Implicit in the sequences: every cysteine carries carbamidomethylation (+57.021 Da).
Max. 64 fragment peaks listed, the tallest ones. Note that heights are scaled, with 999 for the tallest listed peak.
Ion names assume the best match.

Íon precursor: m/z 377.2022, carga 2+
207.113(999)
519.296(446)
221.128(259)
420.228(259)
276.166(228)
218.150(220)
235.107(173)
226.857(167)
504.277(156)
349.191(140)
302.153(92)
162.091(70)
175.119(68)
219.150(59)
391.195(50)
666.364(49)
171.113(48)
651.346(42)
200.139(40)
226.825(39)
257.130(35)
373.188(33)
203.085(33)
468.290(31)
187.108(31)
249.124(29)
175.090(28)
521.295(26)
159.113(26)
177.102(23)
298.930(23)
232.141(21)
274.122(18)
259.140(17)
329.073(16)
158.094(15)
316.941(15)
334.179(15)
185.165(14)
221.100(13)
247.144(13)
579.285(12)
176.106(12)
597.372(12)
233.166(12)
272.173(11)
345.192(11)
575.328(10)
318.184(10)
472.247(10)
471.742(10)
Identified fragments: 171.113 = internal VA, 175.090 = internal AM-CO, 200.139 = y2-H2O+, 203.085 = internal AM, 207.113 = a2+, 218.150 = y2+, 219.150 = internal FV-CO, 235.107 = b2+, 247.144 = internal FV, 274.122 = internal AMA, 302.153 = internal VAM, 334.179 = b3+, 349.191 = y3+, 373.188 = internal VAMA, 420.228 = y4+, 519.296 = y5+, 666.364 = y6+
Peptide: SFVAMAK (confident, 98%)
Precursor error: +1.0 ppm
Protein: Enoyl-[acyl-carrier-protein] reductase [NADH] FabI (fabI, P0AEK5)
Termini: one end was not made by the enzyme
Residues whose order the peaks leave open: A6-K7

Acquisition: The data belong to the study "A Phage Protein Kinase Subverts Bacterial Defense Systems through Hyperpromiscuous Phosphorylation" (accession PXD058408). The specimen is from Escherichia coli. Sample conditions: material: cells. Protease: trypsin. Tandem mass spectra were obtained by HCD.